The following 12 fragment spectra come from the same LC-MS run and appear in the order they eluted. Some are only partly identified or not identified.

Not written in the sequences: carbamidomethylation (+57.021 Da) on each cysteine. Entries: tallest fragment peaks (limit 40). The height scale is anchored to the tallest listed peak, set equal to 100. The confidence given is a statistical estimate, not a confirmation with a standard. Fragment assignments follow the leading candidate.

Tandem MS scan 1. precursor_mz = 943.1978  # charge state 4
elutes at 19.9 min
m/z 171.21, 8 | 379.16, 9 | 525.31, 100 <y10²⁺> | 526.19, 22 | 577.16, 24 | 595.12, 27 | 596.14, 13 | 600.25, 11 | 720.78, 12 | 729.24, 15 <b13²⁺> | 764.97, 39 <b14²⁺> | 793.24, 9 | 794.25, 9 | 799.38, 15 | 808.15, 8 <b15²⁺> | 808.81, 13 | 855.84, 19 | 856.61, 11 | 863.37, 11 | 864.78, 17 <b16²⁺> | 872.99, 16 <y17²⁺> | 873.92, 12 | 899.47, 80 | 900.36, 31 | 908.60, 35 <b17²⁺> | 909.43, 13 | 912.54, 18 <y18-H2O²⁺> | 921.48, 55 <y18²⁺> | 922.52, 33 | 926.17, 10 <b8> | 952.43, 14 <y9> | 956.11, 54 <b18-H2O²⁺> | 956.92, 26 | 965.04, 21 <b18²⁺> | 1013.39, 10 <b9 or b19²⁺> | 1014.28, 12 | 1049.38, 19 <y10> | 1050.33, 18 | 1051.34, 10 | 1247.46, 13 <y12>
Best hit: RSTNDSQHSTQSQASLSLPPPSSEPTPPAGASYMQK
Confidence in the match: 90%
Modified residues: none; Share of listed intensity explained: 50%; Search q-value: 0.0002; Observed mass: 3768.762 Da

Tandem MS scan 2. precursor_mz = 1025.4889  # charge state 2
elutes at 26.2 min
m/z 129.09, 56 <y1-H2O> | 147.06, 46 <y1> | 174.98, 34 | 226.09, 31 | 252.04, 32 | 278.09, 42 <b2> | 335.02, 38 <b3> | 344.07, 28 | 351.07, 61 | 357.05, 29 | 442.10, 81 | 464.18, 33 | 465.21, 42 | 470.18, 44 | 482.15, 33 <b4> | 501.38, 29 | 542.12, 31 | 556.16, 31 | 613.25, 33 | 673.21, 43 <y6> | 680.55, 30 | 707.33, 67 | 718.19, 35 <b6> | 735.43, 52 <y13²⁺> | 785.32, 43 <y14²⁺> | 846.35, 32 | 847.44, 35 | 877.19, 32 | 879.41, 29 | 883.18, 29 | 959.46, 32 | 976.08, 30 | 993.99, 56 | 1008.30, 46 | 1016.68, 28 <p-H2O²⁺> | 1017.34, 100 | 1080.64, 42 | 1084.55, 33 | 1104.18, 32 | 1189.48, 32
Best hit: NYGFVHLDCVGDVQDAIK
Confidence in the match: 90%
Modified residues: only the fixed ones; Share of listed intensity explained: 26%; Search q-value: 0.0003; Protein match: RNA-binding protein lark (lark, Q94901); Position in protein: 120-137; Protein's organism: Drosophila melanogaster; Observed mass: 2048.963 Da

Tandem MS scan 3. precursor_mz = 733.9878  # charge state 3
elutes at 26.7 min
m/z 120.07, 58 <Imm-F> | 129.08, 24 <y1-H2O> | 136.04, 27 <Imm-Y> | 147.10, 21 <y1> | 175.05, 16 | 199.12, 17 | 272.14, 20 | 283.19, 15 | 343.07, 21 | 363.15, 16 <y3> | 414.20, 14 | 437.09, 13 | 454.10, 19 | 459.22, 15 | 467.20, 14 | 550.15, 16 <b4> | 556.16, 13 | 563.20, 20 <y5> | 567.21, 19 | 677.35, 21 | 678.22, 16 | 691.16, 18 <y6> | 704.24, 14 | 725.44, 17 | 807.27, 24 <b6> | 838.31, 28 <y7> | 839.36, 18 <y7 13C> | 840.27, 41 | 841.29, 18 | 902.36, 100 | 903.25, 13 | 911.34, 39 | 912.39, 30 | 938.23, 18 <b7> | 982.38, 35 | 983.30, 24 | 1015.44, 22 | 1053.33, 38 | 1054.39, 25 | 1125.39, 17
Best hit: KCNFQEMFNYFQAESEK
Confidence in the match: 99%
Modified residues: only the fixed ones; Share of listed intensity explained: 30%; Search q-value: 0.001; Observed mass: 2198.942 Da

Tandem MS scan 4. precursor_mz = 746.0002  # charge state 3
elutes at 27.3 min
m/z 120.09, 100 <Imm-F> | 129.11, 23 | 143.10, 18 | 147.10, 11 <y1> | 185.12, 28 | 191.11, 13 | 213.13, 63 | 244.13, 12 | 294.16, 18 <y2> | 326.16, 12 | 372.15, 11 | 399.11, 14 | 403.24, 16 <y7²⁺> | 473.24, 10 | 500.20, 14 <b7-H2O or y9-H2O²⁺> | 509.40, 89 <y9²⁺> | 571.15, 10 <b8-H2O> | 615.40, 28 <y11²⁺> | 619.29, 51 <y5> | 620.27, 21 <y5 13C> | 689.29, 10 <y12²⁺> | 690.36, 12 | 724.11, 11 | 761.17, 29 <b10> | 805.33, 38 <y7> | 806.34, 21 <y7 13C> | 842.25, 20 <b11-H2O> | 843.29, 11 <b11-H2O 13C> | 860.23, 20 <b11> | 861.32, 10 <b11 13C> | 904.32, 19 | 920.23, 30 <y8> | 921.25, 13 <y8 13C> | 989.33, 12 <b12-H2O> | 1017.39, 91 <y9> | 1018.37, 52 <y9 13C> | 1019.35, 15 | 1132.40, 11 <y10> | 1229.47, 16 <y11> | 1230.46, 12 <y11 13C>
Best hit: SMGGGAGAGDVFPDPDGEPVEFK
Confidence in the match: 90%
Modified residues: none; Share of listed intensity explained: 74%; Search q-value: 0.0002; Protein match: DNA topoisomerase 2 (Top2, P15348); Position in protein: 1213-1235; Protein's organism: Drosophila melanogaster; Observed mass: 2234.979 Da

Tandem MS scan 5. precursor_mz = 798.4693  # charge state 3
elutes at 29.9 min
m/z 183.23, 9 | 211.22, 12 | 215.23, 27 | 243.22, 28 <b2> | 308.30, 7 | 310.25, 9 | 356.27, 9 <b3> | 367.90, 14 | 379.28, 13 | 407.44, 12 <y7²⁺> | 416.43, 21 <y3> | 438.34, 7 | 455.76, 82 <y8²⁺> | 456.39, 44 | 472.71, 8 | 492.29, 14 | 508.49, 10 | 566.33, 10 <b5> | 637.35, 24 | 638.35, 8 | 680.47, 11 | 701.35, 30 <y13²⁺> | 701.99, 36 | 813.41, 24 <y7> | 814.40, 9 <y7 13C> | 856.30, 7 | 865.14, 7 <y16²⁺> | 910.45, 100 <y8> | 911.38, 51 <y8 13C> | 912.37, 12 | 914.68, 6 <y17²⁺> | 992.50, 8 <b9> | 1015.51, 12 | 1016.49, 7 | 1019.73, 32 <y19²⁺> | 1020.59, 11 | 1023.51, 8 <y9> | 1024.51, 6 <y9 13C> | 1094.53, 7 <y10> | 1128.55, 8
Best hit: EILPLVQQAPPLALPPANDKIR
Confidence in the match: 90%
Modified residues: none; Share of listed intensity explained: 59%; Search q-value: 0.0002; Protein match: Integrator complex subunit 4 (IntS4, Q9W3E1); Position in protein: 868-889; Protein's organism: Drosophila melanogaster; Observed mass: 2392.386 Da

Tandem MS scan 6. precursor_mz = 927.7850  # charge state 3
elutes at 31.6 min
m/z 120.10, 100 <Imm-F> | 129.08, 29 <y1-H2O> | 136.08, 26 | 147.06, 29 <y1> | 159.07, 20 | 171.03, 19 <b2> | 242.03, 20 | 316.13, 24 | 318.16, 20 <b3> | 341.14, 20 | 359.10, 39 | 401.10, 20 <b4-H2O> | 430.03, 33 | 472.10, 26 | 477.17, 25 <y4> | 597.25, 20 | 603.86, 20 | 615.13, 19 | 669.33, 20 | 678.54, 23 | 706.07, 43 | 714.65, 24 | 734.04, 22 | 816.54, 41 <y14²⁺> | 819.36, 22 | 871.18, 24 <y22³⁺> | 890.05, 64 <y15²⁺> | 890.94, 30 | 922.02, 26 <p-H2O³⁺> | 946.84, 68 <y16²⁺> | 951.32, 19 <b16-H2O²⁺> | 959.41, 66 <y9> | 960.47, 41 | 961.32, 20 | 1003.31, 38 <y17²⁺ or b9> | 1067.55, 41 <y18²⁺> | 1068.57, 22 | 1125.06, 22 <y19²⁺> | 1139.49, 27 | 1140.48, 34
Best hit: IGFTNDELLFFQMEHPTANVACVK
Confidence in the match: 99%
Modified residues: only the fixed ones; Share of listed intensity explained: 52%; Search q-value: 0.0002; Protein match: Hpr1 (Hpr1, Q9VNI8); Position in protein: 627-650; Protein's organism: Drosophila melanogaster; Observed mass: 2780.333 Da

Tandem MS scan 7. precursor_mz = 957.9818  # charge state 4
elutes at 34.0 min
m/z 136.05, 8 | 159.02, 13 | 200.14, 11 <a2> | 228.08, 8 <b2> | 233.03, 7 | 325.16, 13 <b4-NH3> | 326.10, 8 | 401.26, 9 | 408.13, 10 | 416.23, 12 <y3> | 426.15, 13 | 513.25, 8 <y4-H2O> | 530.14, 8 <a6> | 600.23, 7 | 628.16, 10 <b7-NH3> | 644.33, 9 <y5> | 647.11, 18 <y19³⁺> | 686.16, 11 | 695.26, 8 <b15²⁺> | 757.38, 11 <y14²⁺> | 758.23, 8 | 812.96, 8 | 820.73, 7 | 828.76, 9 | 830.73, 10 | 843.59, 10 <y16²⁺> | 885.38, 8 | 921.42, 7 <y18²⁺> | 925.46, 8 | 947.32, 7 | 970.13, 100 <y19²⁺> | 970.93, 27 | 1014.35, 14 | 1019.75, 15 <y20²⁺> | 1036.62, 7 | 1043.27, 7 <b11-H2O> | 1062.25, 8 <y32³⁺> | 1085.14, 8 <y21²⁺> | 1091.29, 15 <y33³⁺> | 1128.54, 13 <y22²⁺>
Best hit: NLGGESSSTLDPSSGLASMVPGVATPGMLTPTGDLDLRK
Confidence in the match: 90%
Modified residues: none; Share of listed intensity explained: 60%; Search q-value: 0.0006; Protein match: Pre-mRNA-processing factor 6 (Prp6, Q9VVU6); Position in protein: 194-232; Protein's organism: Drosophila melanogaster; Observed mass: 3827.898 Da

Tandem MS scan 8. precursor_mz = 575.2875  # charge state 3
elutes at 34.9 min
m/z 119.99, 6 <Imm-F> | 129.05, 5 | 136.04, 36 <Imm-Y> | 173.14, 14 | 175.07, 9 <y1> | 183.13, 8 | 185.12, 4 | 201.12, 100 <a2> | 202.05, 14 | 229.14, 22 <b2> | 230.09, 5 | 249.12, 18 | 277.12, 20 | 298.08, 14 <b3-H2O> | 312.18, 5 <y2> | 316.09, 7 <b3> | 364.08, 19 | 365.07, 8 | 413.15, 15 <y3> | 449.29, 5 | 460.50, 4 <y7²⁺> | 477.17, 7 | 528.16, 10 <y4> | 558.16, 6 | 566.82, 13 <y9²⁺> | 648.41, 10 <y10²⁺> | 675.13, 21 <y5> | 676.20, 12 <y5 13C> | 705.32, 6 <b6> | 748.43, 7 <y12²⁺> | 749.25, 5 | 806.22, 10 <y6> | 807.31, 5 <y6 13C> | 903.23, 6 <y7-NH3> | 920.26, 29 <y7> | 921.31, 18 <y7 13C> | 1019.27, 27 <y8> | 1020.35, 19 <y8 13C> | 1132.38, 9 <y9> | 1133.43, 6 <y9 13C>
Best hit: DLSLYIVNMFDTHR
Confidence in the match: 99%
Modified residues: none; Share of listed intensity explained: 76%; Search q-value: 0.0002; Protein match: Exosome complex component 10 homolog (Rrp6, Q9VFF3); Position in protein: 361-374; Protein's organism: Drosophila melanogaster; Observed mass: 1722.841 Da

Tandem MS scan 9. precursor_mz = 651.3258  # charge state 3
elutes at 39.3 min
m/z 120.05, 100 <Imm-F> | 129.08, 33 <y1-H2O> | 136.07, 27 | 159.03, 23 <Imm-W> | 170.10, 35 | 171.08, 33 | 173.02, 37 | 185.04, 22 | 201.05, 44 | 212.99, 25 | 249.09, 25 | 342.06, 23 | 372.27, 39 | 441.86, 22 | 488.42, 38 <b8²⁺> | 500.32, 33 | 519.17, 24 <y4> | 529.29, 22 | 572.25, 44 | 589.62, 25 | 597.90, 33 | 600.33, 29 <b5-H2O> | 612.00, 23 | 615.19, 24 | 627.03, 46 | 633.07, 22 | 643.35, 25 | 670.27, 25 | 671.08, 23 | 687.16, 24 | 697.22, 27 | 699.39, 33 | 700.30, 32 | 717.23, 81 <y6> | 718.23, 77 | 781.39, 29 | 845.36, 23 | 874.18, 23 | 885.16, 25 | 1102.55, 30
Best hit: EQVM[+15.9949]NLLMFLPTWDAK
Confidence in the match: 35%
Lower-ranked matches: EQVMNLLM[+15.9949]FLPTWDAK (25%)
Observed mass: 1950.956 Da

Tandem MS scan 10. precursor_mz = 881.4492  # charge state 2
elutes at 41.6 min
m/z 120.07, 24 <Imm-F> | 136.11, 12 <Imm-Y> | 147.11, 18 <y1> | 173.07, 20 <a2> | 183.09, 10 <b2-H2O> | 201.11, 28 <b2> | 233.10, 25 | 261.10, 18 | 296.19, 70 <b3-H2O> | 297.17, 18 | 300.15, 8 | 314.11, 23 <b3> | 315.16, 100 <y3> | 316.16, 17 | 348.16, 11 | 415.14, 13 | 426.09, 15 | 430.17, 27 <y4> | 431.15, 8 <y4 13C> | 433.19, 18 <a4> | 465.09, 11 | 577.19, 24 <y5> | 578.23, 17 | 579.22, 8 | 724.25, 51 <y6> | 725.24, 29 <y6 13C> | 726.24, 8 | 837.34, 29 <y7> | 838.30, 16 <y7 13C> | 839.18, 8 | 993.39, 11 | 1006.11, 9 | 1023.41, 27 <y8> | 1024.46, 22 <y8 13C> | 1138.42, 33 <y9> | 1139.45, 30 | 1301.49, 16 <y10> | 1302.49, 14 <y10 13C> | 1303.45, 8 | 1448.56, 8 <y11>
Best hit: LSLFYDWLFFDPAK
Confidence in the match: 99%
Modified residues: none; Share of listed intensity explained: 73%; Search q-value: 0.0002; Protein match: Integrator complex subunit 3 (IntS3, Q7PLS8); Position in protein: 370-383; Protein's organism: Drosophila melanogaster; Observed mass: 1760.884 Da

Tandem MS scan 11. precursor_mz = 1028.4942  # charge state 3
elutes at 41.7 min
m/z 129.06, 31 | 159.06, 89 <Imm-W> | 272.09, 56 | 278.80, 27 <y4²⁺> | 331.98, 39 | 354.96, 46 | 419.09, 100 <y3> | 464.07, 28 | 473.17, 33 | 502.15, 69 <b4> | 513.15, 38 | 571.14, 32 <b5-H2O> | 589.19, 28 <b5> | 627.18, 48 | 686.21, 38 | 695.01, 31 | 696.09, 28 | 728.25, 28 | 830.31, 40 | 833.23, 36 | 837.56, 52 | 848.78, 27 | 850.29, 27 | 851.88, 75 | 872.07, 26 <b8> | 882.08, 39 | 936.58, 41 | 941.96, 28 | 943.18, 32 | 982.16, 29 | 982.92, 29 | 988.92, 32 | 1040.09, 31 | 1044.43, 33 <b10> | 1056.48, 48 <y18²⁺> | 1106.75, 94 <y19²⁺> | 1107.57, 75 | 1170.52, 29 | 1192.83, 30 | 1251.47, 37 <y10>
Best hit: SDLWSLGITALEMAESQPPLCDLHPM[+15.9949]R
Confidence in the match: 90%
Modified residues: oxidation on M26; Share of listed intensity explained: 35%; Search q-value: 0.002; Observed mass: 3082.461 Da

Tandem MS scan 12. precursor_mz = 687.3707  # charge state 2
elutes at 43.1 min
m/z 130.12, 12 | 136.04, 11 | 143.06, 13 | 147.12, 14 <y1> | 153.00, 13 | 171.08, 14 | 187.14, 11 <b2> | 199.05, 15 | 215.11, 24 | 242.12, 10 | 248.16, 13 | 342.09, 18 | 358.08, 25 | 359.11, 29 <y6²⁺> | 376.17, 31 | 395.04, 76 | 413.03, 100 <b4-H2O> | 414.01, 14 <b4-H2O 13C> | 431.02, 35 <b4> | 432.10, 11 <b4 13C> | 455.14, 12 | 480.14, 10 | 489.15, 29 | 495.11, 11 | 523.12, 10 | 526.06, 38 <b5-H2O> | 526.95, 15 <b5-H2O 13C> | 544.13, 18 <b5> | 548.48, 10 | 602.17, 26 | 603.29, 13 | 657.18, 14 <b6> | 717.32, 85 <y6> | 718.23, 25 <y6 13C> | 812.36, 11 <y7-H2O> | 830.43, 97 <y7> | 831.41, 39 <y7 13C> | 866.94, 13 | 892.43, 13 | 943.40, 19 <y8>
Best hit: SVPM[+15.9949]LLEENVVK
Confidence in the match: 90%
Modified residues: oxidation on M4; Share of listed intensity explained: 58%; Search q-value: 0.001; Protein match: Uninflatable, isoform C (uif, E1JHA6); Position in protein: 1761-1772; Protein's organism: Drosophila melanogaster; Observed mass: 1372.727 Da

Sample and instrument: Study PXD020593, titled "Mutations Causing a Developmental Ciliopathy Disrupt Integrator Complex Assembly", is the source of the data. The study covers Drosophila melanogaster and Homo sapiens. For digestion, trypsin was used. The instrument used was Orbitrap Fusion. Fragment m/z values are accurate only to about 0.5.